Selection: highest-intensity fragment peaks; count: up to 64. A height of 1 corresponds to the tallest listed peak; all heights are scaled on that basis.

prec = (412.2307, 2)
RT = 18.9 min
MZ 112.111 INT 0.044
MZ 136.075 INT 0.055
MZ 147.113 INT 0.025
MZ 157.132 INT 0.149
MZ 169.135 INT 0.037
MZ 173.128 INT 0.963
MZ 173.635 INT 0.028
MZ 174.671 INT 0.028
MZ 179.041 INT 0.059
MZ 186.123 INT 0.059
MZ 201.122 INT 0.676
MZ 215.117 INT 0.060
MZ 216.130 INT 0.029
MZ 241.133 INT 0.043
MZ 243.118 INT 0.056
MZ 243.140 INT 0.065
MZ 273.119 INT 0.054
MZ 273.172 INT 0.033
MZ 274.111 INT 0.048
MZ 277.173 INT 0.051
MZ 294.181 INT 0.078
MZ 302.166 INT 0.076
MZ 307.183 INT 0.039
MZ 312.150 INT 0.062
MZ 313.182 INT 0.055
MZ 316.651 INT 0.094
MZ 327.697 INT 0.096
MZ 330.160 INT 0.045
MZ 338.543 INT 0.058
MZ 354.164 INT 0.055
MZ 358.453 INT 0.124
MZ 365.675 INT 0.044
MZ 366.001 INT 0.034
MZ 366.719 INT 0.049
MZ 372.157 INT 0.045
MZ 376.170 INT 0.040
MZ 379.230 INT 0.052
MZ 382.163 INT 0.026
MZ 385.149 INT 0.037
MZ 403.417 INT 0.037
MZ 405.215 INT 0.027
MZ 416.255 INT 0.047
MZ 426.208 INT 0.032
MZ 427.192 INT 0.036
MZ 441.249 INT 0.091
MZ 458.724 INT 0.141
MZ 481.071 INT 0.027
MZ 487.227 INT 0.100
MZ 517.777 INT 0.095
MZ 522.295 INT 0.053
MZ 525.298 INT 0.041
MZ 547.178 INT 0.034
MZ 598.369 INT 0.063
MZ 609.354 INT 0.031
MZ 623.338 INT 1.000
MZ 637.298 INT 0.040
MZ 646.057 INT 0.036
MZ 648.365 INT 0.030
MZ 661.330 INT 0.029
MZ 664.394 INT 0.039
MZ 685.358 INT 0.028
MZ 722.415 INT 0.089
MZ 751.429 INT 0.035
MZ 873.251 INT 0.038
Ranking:
1. TVTVEFK - fairly high
Elemental formula: C38H62N8O12
Error: -2.3 ppm
Protein match: Protein transport protein Sec24C (SEC24C, P53992)
Taxon: Homo sapiens
Peak annotations: y1 at 147.113, a2 at 173.128, b2 at 201.122, y2 at 294.181, b3 at 302.166, y3-H2O at 405.215, y4 at 522.295, y5 at 623.338, y6 at 722.415

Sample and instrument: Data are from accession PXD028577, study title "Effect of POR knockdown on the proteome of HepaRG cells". The sample material stems from Homo sapiens. Experimental condition: strain: HepaRG; material: differentiated HepaRG cells; genotype: vector control. Enzymatic digestion was performed using trypsin. MS/MS acquired on 6550 iFunnel Q-TOF LC/MS.